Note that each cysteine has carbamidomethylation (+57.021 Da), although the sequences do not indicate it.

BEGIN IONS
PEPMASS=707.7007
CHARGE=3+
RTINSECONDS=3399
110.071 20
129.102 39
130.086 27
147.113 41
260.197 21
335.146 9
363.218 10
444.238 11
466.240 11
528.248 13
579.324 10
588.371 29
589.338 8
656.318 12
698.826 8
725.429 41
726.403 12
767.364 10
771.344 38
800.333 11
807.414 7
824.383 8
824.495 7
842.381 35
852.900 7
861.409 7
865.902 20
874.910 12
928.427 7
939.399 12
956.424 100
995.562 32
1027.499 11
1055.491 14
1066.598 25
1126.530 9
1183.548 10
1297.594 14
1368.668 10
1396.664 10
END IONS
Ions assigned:
147.113 y1
260.197 y2
588.371 y6
725.429 y7
363.218 y7²⁺
824.495 y8
995.562 y10
1066.598 y11
444.238 b3
656.318 b5
771.344 b6
842.381 b7
956.424 b8
1055.491 b9
528.248 b9²⁺
1126.530 b10
1183.548 b11
1297.594 b12
1396.664 b13
767.364 b14²⁺
824.383 b16²⁺
874.910 b17²⁺
130.086 y1-NH3
939.399 b8-NH3
865.902 b17-H2O²⁺
129.102 a1
928.427 a8
1027.499 a9
1368.668 a13
110.071 immonium H
Likeliest peptide: (carb)-IMRPDDANVAGNVHGGTILK (secure)
PTMs: carbamylation on the N-terminus
Theoretical neutral mass: 2120.0797 Da
Precursor error: +0.3 ppm
Share of listed intensity explained: 88%
Bond coverage: 15 of 19
Organism: Homo sapiens
Measured neutral mass: 2120.080 Da
Stretches of unproven order: I1-R3, P4-D5

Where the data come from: Sampled organism(s): Homo sapiens. Recorded for this sample: clinical group: histologically normal; time: adult; material: spinal cord; extract: basic reversed-phase peptide fractionation; method: basic reversed-phase fractionation, LTQ Orbitrap Elite; fraction: 12. Cleaved with trypsin. Which fragmentation method? HCD.